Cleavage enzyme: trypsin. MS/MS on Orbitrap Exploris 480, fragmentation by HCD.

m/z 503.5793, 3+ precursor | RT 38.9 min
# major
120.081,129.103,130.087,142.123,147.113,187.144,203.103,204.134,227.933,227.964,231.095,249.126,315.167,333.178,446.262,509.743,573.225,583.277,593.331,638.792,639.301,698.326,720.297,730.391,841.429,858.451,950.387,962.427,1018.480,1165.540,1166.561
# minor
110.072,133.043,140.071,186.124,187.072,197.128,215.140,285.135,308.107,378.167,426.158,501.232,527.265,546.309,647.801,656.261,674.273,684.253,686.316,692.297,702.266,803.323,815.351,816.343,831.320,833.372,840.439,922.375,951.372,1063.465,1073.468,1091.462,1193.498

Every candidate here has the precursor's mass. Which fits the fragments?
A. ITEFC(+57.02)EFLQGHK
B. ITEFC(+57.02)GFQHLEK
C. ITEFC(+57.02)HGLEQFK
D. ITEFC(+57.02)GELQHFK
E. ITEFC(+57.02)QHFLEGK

E
The number of matched b and y ions is 9 for A, 9 for B, 9 for C, 9 for D and 15 for E.

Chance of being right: 0.99
Fragment assignments:
immonium H	110.072
immonium F	120.081
y1-H2O	129.103
y1-NH3	130.087
immonium C(cam)	133.043
y1	147.113
y2-H2O	186.124
int(EG)	187.072
a2	187.144
b2-H2O	197.128
y2	204.134
b2	215.140
int(HF)	285.135
int(FC(+57.02))	308.107
y3-H2O	315.167
y3	333.178
int(TEF)	378.167
int(C(+57.02)QH)	426.158
y4	446.262
y8-NH3++	501.232
y8++	509.743
int(HFLE)	527.265
int(FC(+57.02)QH)	573.225
y9++	583.277
y5	593.331
y10-H2O++	638.792
y10++	647.801
y11++	698.326
y6	730.391
y7-H2O	840.439
y7-NH3	841.429
y7	858.451
y8	1018.480
b8	1063.465
y9	1165.540